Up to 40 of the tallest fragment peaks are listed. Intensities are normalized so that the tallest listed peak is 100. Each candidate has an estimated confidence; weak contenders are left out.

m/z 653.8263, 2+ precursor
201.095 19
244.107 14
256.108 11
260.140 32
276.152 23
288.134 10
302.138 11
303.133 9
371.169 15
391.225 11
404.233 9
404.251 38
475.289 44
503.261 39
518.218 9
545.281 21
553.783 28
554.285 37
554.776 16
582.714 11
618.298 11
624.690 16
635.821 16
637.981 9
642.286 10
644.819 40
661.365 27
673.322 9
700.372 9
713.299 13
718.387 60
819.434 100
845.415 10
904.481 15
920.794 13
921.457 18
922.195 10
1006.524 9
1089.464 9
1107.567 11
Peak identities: y2 276.152, y3 404.251, y4 475.289, y5 661.365, y6 718.387, y7 819.434, y8++ 503.261, y9++ 553.783, y10++ 618.298, b3 302.138, y6-H2O 700.372, y9-NH3++ 545.281, p-H2O++ 644.819, int. GW 244.107, int. TW-CO 260.140, int. TW 288.134, y9++ iso1 554.285
Rank 1: AETWTGWAKEK
How sure: secure
Elemental formula: C60H87N15O18
Matched intensity: 66%
Bond coverage: 9 of 10
Precursor neutral mass: 1305.638 Da

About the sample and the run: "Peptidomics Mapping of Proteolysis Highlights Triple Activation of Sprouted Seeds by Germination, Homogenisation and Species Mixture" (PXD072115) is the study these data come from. The study examines how germination, homogenisation of sprouts and co-incubation of homogenates from different species enhance proteolysis of seed proteins. Peptides released from chickpea, lentil, mung bean and broccoli were profiled in soaked seeds, sprouted seeds, and homogenised sprouts incubated alone or mixed with other species. Data acquired on timsTOF Pro.